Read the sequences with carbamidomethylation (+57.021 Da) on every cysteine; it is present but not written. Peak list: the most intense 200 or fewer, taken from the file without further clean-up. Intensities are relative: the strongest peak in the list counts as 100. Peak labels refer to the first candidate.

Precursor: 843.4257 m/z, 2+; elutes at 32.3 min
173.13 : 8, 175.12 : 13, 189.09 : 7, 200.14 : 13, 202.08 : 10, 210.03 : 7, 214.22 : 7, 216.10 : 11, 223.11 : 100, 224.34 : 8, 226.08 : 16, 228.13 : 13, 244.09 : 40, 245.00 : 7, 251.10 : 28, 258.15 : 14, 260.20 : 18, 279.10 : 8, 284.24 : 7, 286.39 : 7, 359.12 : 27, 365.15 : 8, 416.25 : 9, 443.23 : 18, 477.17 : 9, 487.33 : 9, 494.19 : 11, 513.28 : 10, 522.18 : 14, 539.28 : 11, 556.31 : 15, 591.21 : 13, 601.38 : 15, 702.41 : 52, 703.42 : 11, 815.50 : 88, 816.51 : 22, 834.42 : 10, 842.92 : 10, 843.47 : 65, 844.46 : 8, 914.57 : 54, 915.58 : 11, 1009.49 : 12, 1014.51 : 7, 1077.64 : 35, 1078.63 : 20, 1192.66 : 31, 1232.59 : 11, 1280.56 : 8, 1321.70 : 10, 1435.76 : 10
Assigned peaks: 260.20 (y2); 487.33 (y4); 601.38 (y5); 702.41 (y6); 815.50 (y7); 914.57 (y8); 1077.64 (y9); 1192.66 (y10); 1321.70 (y11); 1435.76 (y12); 251.10 (b2); 365.15 (b3); 494.19 (b4); 477.17 (b4-NH3); 591.21 (b5-H2O); 223.11 (a2); 834.42 (parent-H2O^2); 200.14 (NI-CO internal); 216.10 (TN internal); 226.08 (NE-H2O internal); 228.13 (NI internal); 244.09 (NE internal); 279.10 (DY internal); 359.12 (NED internal); 443.23 (ITNN internal); 522.18 (YNED internal); 816.51 (y7+i); 915.58 (y8+i)
Suggested sequence: SYNEDYVITNNILK 0.99
Theoretical neutral mass: 1684.8308 Da
Precursor mass error: +3.6 ppm
Intensity explained: 71%
Precursor neutral mass: 1684.837 Da
Order taken from the database: S1-Y2, N11-I12, L13-K14

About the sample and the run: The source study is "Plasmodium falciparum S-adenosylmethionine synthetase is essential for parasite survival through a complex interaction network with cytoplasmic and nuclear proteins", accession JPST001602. Sample conditions: organism: Plasmodium falciparum; strain: NF54; extract: streptavidin pull-down of biotinylated proteins; method: nanoLC-MS/MS Orbitrap Exploris 480 DDA positive mode. Protein cleavage by trypsin. Fragmented by HCD.